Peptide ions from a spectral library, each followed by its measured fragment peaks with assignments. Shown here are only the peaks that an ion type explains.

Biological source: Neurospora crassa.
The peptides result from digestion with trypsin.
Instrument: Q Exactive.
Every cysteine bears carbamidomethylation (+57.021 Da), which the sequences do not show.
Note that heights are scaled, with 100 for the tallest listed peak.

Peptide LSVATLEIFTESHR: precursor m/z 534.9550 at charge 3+
(1131.579 16) y_9+
(1018.497 37) y_8+
(889.452 45) y_7+
(776.369 80) y_6+
(629.302 47) y_5+
(528.252 20) y_4+
(399.211 21) y_3+
(282.182 11) b_3-H2O+
(201.124 35) b_2+
(183.113 14) b_2-H2O+
(175.120 68) y_1+
(173.129 38) a_2+
(158.093 10) y_1-NH3+
(120.081 100) Imm-F
(110.072 63) Imm-H
(102.056 19) Imm-E
Confidence in the match: firm, 99%

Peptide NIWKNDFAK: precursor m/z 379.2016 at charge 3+
(722.384 22) y_6+
(594.289 38) y_5+
(577.265 19) y_5-NH3+
(576.279 4) y_5-H2O+
(480.247 6) y_4+
(454.737 4) y_7++
(446.226 4) y_7-NH3++
(377.148 21) int NDF
(365.219 26) y_3+
(361.696 5) y_6++
(358.173 5) int KND
(353.182 5) y_6-NH3++
(263.103 4) int DF
(230.077 14) int ND
(228.134 6) b_2+
(218.150 43) y_2+
(211.108 40) b_2-NH3+
(201.124 26) y_2-NH3+
(200.140 96) a_2+
(183.113 36) y_3++
(159.092 99) Imm-W
(147.113 69) y_1+
(130.087 50) y_1-NH3+
(129.103 100) y_1-H2O+
(120.081 86) Imm-F
(101.107 4) Imm-K
Confidence in the match: firm, 99%